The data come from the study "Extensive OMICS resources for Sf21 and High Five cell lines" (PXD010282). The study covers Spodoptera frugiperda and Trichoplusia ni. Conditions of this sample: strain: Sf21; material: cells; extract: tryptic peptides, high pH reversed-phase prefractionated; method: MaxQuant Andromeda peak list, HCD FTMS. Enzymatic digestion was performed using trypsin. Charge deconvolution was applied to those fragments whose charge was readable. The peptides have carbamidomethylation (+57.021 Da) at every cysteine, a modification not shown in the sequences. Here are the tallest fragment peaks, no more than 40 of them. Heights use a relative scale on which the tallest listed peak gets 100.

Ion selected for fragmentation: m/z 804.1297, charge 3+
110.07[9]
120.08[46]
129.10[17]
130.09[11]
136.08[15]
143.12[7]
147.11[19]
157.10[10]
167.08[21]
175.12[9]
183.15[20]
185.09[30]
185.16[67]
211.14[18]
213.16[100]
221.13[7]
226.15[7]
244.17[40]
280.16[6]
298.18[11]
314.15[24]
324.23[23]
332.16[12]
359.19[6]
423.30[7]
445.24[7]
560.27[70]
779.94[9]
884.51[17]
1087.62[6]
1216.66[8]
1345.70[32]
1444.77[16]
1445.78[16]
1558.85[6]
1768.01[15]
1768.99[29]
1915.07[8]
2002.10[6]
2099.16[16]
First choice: VLVPSFPILVEEFLNRPEALK (prob. 0.99)
Modified residues: none
Monoisotopic mass: 2409.3672 Da
Bonds covered: 10 of 20
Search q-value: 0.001
Neutral mass: 2409.367 Da
Specificity: one end was not made by the enzyme
Explained peaks:
120.08 imm(F)
129.10 y1-H2O+
130.09 y1-NH3+
147.11 y1+
157.10 PS-CO internal
167.08 PS-H2O internal
183.15 PI-CO internal
185.09 PS internal
185.16 a2+
211.14 PI internal
213.16 b2+
314.15 PSF-H2O internal
324.23 PIL internal
332.16 PSF internal
423.30 PILV internal
445.24 SFPI internal
884.51 y15++
1087.62 y9+
1216.66 y10+
1345.70 y11+
1444.77 y12+
1768.01 y15+
1915.07 y16+
2002.10 y17+
2099.16 y18+